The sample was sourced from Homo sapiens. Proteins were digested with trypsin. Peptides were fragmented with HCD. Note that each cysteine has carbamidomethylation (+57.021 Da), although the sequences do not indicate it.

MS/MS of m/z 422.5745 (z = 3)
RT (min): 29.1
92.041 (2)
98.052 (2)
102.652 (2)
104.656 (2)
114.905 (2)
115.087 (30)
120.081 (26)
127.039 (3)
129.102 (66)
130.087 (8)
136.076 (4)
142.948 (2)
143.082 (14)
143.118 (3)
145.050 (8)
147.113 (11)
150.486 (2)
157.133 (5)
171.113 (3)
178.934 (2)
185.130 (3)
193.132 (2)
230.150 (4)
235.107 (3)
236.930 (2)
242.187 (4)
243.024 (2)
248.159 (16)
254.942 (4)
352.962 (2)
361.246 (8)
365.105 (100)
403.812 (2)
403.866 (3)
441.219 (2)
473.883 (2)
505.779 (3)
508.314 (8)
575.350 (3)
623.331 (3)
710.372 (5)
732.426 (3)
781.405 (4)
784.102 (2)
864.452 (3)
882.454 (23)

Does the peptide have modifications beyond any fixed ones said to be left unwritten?
The answer is no.

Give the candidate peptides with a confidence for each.
AALKTASDFITK
How sure: confident

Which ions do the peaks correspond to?
a2 115.087, F immonium 120.081, y1-H2O 129.102, y1-NH3 130.087, b2 143.082, y1 147.113, y2-H2O 230.150, y2 248.159, y3 361.246, y9++ 505.779, y4 508.314, y5 623.331, y6 710.372, y7 781.405, y8-H2O 864.452, y8 882.454

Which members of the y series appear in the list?
y1, y2, y3, y4, y5, y6, y7, y8 and y9.